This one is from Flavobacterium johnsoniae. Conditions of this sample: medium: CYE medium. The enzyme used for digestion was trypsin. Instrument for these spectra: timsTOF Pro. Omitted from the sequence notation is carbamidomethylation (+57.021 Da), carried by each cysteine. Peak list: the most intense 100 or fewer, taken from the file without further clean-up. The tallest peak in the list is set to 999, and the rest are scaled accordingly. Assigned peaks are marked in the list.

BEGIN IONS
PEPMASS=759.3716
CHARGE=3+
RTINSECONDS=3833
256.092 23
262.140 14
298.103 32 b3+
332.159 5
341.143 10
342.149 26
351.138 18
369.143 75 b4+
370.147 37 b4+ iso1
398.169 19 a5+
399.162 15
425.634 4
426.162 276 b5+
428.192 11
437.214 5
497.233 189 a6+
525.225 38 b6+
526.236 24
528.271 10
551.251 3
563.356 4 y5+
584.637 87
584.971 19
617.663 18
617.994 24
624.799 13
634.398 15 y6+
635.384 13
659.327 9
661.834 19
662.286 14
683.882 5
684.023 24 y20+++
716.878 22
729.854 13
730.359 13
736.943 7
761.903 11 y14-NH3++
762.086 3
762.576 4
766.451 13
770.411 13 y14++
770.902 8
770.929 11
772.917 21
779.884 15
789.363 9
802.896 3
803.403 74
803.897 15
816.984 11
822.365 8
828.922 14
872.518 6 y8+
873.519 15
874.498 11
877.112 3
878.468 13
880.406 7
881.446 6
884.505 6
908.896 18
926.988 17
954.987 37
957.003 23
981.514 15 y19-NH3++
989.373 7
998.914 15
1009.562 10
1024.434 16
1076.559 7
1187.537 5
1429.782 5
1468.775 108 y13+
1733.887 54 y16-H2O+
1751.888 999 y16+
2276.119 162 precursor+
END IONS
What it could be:
1. (-17.03)-QDAAGVPDAPSHFQHTAGLVFK - 90%
Modifications: cyclisation to pyroglutamate on the N-terminus; Molecular formula: C103H150N28O31; Theoretical neutral mass: 2275.1022 Da; Precursor error: -4.0 ppm; Intensity explained: 70%; Bond coverage: 10 of 21; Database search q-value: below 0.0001; Protein: Thrombospondin type 3 repeat-containing protein (SAMN05444388_109118, A0A1M5S404); Location: 194-215; Organism: Flavobacterium johnsoniae; Order taken from the database: Q1-D2, P7-D8, P10-Q14, H15-T16, G18-K22